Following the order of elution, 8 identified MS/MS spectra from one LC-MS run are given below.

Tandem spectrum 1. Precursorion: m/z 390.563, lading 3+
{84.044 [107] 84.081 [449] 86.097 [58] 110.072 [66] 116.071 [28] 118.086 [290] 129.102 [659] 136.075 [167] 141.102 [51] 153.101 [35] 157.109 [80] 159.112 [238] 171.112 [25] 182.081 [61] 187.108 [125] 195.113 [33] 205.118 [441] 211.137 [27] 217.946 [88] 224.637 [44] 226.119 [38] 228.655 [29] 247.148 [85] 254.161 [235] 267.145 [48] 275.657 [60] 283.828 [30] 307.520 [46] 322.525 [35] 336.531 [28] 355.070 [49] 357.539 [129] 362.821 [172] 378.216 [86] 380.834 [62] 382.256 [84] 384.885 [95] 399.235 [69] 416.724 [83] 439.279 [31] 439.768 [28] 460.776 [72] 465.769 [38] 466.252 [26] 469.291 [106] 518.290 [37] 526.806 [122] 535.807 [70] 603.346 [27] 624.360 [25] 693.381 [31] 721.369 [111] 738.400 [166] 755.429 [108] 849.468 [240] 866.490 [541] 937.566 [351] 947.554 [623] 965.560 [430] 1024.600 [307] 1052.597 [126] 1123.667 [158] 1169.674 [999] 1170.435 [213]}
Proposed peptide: RPKGQGNKVSV (0.99)
Chemical formula: C49H88N18O15 | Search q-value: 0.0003 | Species: Homo sapiens | Stretches of unproven order: R1-P2
Ions assigned: 84.04 = imm Q-NH3 | 84.08 = imm K-NH3 | 118.09 = y1 | 187.11 = y2-H2O | 205.12 = y2 | 211.14 = b4-H2O²⁺ | 254.16 = b2 | 275.66 = b5-NH3²⁺ | 382.26 = b3 | 384.89 = parent-NH3³⁺ | 399.24 = int GNKV | 439.28 = b4 | 518.29 = b10-NH3²⁺ | 526.81 = b10²⁺ | 603.35 = y6 | 624.36 = b6 | 721.37 = b7-NH3 | 738.40 = b7 | 849.47 = b8-NH3 | 866.49 = b8 | 937.57 = a9 | 947.55 = b9-H2O | 965.56 = b9 | 1024.60 = a10 | 1052.60 = b10 | 1169.67 = parent

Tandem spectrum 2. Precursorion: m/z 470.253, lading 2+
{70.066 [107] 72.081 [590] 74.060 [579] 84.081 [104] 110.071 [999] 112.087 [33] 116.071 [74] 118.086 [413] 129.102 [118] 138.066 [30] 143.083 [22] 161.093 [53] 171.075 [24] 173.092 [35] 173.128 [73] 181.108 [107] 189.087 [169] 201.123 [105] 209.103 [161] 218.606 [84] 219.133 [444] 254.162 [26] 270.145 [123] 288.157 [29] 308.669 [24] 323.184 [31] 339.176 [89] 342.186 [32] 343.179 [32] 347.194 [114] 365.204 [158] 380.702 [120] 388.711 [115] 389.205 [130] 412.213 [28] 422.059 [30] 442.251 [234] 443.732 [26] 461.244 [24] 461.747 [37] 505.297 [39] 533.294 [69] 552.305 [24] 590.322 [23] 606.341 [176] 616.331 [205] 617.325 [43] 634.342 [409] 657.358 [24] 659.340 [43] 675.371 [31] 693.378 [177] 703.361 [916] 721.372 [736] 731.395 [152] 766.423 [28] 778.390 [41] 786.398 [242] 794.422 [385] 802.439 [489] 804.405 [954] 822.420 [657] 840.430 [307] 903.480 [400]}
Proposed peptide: HARPATSTV (0.99)
Chemical formula: C39H66N14O13 | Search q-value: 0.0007 | Species: Homo sapiens | Stretches of unproven order: P4-A5
Ions assigned: 70.07 = imm P | 72.08 = imm V | 74.06 = imm T | 110.07 = imm H | 112.09 = imm R-NH3 | 118.09 = y1 | 161.09 = int TS-CO | 171.08 = int TS-H2O | 173.09 = int AT | 181.11 = a2 | 189.09 = int TS | 201.12 = y2-H2O | 209.10 = b2 | 219.13 = y2 | 254.16 = int RP | 270.15 = int PAT | 288.16 = y3-H2O | 308.67 = b6-H2O²⁺ | 347.19 = b3-H2O | 365.20 = b3 | 389.21 = y4-H2O | 461.24 = parent-H2O²⁺ | 505.30 = a5 | 533.29 = b5 | 616.33 = b6-H2O | 634.34 = b6 | 693.38 = a7 | 703.36 = b7-H2O | 721.37 = b7 | 794.42 = a8 | 802.44 = y8 | 804.41 = b8-H2O | 822.42 = b8

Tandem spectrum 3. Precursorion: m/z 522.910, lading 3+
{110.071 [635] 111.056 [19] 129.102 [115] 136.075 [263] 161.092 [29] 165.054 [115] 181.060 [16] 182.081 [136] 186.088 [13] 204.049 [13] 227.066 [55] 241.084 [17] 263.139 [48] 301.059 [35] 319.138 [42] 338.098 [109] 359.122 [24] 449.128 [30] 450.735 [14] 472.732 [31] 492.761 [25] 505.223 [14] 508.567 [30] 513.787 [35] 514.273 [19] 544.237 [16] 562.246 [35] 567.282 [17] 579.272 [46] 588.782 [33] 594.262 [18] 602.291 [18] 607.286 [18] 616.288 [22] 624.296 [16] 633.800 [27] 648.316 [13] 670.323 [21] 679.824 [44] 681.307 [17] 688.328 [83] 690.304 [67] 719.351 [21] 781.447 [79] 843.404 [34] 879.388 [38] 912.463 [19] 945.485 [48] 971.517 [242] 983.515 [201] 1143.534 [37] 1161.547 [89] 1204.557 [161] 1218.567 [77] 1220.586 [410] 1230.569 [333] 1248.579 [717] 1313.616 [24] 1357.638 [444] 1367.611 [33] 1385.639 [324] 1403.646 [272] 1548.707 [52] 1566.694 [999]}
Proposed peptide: TSDRLDRESTSHY (0.90)
Chemical formula: C63H99N21O26 | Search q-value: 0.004 | Species: Homo sapiens | Stretches of unproven order: T1-D6, R7-E8, S9-T10
Ions assigned: 110.07 = imm H | 136.08 = imm Y | 161.09 = a2 | 182.08 = y1 | 319.14 = y2 | 594.26 = y5 | 616.29 = b11-NH3²⁺ | 670.32 = b6-H2O | 681.31 = y11-NH3²⁺ | 688.33 = b6 | 879.39 = y7 | 1143.53 = b10-H2O | 1161.55 = b10 | 1220.59 = a11 | 1230.57 = b11-H2O | 1248.58 = b11 | 1357.64 = a12 | 1367.61 = b12-H2O | 1385.64 = b12

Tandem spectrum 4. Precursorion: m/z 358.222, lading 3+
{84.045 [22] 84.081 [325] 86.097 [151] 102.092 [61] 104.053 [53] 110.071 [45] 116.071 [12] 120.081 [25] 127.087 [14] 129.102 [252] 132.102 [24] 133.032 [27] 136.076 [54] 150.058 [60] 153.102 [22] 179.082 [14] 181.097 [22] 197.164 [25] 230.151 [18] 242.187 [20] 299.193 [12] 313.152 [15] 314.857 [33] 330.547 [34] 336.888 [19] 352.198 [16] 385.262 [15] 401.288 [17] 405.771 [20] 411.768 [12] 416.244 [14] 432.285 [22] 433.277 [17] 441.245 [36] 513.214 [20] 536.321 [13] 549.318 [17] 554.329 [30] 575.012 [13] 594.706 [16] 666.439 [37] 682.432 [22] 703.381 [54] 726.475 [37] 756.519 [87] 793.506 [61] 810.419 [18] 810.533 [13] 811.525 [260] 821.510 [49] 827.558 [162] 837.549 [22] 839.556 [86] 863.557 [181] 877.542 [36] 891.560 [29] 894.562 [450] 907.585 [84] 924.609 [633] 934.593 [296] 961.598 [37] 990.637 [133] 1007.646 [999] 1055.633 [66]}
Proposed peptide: KLKPNTKIM (0.90)
Chemical formula: C48H89N13O12S | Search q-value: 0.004 | Species: Homo sapiens | Stretches of unproven order: K1-L2, P4-T6
Ions assigned: 84.08 = imm K-NH3 | 86.10 = imm L/I | 104.05 = imm M | 150.06 = y1 | 242.19 = b2 | 352.20 = y6²⁺ | 405.77 = b7²⁺ | 416.24 = y7²⁺ | 682.43 = b6 | 703.38 = y6 | 793.51 = b7-NH3 | 810.53 = b7

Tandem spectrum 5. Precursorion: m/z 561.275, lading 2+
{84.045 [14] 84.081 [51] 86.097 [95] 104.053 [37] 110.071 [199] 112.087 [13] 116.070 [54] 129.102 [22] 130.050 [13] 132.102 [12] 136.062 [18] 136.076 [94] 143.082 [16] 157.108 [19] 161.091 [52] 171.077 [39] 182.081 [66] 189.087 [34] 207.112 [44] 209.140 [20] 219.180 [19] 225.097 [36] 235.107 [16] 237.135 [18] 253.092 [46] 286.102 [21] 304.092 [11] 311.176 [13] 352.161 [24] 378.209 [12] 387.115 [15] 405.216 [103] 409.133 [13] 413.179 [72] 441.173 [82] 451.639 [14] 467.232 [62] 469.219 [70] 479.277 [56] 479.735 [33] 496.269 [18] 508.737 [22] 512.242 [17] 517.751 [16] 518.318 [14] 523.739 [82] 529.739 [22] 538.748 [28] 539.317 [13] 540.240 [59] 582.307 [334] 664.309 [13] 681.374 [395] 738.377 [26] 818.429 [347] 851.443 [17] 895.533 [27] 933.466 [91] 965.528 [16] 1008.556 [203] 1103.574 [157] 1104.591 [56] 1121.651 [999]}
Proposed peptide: STDHVIRMY (0.99)
Chemical formula: C48H76N14O15S | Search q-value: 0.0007 | Species: Homo sapiens | Stretches of unproven order: none
Ions assigned: 86.10 = imm L/I | 104.05 = imm M | 110.07 = imm H | 112.09 = imm R-NH3 | 136.08 = imm Y | 161.09 = a2 | 171.08 = b2-H2O | 182.08 = y1 | 189.09 = b2 | 209.14 = int HV-CO | 225.10 = int DH-CO | 237.14 = int HV | 253.09 = int DH | 286.10 = b3-H2O | 352.16 = int DHV | 405.22 = b7²⁺ | 413.18 = a4 | 441.17 = b4 | 467.23 = y7²⁺ | 469.22 = y3 | 512.24 = a5 | 517.75 = y8²⁺ | 540.24 = b5 | 582.31 = y4 | 681.37 = y5 | 818.43 = y6 | 933.47 = y7

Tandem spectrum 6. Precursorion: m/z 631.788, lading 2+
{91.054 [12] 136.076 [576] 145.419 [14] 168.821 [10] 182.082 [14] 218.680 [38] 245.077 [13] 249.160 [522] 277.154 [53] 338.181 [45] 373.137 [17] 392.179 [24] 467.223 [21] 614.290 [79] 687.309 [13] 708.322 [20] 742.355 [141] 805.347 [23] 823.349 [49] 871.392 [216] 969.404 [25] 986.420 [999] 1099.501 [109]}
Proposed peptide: YIDEQFERY (0.99)
Chemical formula: C58H79N13O19 | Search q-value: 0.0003 | Species: Homo sapiens | Stretches of unproven order: none
Ions assigned: 136.08 = imm Y | 182.08 = y1 | 245.08 = int DE | 249.16 = a2 | 277.15 = b2 | 338.18 = y2 | 373.14 = int DEQ | 392.18 = b3 | 467.22 = y3 | 614.29 = y4 | 742.36 = y5 | 871.39 = y6 | 986.42 = y7 | 1099.50 = y8

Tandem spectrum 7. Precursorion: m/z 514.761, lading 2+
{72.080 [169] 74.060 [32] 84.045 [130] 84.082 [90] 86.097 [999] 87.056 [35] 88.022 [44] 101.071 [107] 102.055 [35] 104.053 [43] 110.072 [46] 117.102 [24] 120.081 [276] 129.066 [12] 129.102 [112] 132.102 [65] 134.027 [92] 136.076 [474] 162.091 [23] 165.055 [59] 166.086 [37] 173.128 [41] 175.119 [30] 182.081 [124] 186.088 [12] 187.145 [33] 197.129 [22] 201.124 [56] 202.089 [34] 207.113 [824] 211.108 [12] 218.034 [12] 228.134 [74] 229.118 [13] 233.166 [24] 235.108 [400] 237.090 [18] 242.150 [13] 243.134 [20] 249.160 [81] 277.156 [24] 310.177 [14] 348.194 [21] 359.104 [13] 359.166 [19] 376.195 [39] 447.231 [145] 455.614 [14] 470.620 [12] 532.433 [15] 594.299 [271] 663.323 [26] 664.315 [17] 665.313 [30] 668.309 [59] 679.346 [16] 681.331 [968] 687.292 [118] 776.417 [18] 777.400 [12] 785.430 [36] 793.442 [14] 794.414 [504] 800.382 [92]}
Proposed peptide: SFISFANSR (0.99)
Chemical formula: C46H69N13O14 | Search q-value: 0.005 | Species: Homo sapiens | Stretches of unproven order: S1-F2, N7-S8
Ions assigned: 86.10 = imm L/I | 87.06 = imm N | 120.08 = imm F | 173.13 = int IS-CO | 175.12 = y1 | 186.09 = int AN | 201.12 = int IS | 207.11 = a2 | 235.11 = b2 | 348.19 = b3 | 359.17 = y3-NH3 | 376.20 = y3 | 447.23 = y4 | 594.30 = y5 | 663.32 = y6-H2O | 681.33 = y6 | 794.41 = y7

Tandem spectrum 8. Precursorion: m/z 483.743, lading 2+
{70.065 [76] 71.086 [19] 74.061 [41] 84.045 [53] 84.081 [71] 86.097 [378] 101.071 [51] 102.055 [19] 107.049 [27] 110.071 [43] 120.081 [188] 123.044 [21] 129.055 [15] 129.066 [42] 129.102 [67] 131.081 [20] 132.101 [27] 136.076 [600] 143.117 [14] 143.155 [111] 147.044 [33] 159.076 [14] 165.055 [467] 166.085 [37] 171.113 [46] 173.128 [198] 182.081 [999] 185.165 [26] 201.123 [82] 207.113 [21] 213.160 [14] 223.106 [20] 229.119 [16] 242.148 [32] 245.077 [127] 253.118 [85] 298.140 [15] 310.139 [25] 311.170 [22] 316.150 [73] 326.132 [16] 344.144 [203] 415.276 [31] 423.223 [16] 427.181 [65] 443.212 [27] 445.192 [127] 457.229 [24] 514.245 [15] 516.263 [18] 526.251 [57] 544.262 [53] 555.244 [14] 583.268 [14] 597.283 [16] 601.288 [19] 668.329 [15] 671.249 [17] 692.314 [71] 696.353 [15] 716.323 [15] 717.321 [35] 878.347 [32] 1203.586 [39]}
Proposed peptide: TVDEVIGAY (0.99)
Chemical formula: C43H67N9O16 | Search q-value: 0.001 | Species: Homo sapiens | Stretches of unproven order: T1-V2
Ions assigned: 74.06 = a1 | 84.05 = imm E-H2O | 86.10 = imm L/I | 101.07 = int GA-CO | 102.06 = imm E | 129.07 = int GA | 136.08 = imm Y | 143.12 = int IG-CO | 171.11 = int IG | 173.13 = a2 | 182.08 = y1 | 185.17 = int VI-CO | 201.12 = b2 | 213.16 = int VI | 229.12 = int EV | 242.15 = int IGA | 245.08 = int DE | 253.12 = y2 | 298.14 = b3-H2O | 310.14 = y3 | 316.15 = b3 | 326.13 = int VDE-H2O | 344.14 = int VDE | 423.22 = y4 | 427.18 = b4-H2O | 443.21 = int VDEV | 445.19 = b4 | 457.23 = int DEVI | 516.26 = a5 | 526.25 = b5-H2O | 544.26 = b5 | 696.35 = b7-H2O

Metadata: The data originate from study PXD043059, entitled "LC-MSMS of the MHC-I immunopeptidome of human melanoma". Origin (species): Homo sapiens. Experimental condition: extract: MHC class I immunoprecipitated peptides. Peptides analyzed as is, no protease digest. These spectra were measured on orbitrap.